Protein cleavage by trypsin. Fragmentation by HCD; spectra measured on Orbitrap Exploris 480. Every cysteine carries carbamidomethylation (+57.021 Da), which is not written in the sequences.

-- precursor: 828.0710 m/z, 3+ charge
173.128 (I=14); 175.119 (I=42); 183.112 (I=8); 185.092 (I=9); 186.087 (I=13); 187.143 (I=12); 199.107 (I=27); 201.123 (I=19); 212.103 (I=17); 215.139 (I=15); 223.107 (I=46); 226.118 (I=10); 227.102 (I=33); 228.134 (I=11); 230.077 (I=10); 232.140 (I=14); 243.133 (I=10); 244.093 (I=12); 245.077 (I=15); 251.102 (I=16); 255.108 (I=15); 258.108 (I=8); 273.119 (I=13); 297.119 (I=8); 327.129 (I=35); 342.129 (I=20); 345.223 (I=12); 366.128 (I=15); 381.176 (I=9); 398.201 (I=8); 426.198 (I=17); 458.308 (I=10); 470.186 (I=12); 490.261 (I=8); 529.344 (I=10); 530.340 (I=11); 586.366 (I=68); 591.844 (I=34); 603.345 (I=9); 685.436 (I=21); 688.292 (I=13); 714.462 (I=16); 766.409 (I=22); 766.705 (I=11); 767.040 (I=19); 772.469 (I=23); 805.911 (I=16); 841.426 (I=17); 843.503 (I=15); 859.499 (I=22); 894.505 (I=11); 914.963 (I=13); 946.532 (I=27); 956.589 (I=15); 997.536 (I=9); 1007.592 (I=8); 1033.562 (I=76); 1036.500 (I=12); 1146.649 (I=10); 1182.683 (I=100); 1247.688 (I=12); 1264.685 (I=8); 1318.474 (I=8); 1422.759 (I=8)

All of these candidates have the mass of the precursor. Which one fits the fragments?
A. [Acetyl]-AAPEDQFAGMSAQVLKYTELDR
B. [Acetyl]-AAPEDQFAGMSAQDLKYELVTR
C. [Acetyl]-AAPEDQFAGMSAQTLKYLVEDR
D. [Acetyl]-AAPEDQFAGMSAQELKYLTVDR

Option: D; peptide: [Acetyl]-AAPEDQFAGMSAQELKYLTVDR.

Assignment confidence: very high, 99%
Labelled peaks:
ion	m/z
y1+	175.119
y4+	490.261
y5+	603.345
y6+	766.409
y7+	894.505
y8+	1007.592
y10+	1264.685
y12+	1422.759
y14++	805.911
y15++	841.426
y16++	914.963
y18++	1036.500
y20+++	766.705
b2+	185.092
y2-NH3+	273.119
y20+++ isotope	767.040